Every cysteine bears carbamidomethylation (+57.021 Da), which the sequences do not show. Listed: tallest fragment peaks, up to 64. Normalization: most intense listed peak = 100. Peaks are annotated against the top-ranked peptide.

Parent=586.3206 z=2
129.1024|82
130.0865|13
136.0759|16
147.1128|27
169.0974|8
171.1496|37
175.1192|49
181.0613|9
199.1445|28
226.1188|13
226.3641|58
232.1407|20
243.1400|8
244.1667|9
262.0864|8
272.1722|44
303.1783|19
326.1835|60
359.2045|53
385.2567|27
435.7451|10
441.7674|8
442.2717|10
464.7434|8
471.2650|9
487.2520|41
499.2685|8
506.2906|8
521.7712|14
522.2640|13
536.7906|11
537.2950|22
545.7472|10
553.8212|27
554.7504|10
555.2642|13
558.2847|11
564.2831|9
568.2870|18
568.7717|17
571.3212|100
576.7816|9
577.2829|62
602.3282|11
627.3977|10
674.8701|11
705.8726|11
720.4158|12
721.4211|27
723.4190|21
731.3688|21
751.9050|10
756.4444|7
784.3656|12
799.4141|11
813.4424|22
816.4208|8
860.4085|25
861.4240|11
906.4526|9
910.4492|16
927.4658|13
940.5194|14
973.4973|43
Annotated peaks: a2 171.15; y1 175.12; b2 199.14; y3 359.20; y8++ 487.25; b9++ 499.27; y9++ 536.79; y5 602.33; y6 731.37; b7 813.44; y7 860.41; y8 973.50
Interpretation: VVLEEKDPSR
Confidence: near certain
Alternative assignments: none in contention
Modified residues: none; Calculated monoisotopic mass: 1170.6245 Da; Error: +1.9 ppm; Cleavages seen: 7 of 9; Protein: Regulator of G-protein signaling 12 (RGS12, O14924); Location: 1099-1108; Species: Homo sapiens; Order not fixed by the main ion series: K6-D7, P8-S9

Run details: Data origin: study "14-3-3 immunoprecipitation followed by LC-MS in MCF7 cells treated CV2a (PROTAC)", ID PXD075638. This sample is of Homo sapiens origin. Experimental condition: strain: MCF7; material: cells; extract: pan-14-3-3 immunoprecipitation. The digest was prepared with trypsin. MS/MS on Orbitrap Exploris 480, fragmentation by HCD.